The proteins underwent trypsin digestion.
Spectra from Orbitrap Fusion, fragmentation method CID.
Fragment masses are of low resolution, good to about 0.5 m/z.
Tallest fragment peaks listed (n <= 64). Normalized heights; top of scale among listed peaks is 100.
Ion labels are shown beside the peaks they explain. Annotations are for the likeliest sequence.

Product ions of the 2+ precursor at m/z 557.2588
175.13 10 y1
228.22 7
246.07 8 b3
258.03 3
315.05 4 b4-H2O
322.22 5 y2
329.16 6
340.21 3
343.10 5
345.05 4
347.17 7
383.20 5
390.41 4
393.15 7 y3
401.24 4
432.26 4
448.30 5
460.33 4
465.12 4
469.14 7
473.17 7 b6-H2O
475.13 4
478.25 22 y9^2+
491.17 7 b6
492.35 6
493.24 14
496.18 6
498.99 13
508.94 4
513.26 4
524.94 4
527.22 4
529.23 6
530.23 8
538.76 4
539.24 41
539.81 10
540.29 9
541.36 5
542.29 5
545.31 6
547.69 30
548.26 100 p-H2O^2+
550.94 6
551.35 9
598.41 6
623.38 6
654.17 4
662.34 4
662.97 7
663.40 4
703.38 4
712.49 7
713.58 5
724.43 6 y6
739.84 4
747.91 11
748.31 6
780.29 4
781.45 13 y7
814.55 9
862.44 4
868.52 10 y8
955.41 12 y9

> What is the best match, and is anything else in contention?
SASSGTTEAFR
Estimated probability: 99%

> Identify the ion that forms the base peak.
m/z 548.26 is p-H2O^2+: the whole peptide after loss of water.

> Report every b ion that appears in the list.
b3 and b6.

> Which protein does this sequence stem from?
FAM192A/Fyv6 N-terminal domain-containing protein (AB1Y20_004345, A0AB34IY72), residues 21 to 31.

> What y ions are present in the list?
y1, y2, y3, y6, y7, y8 and y9.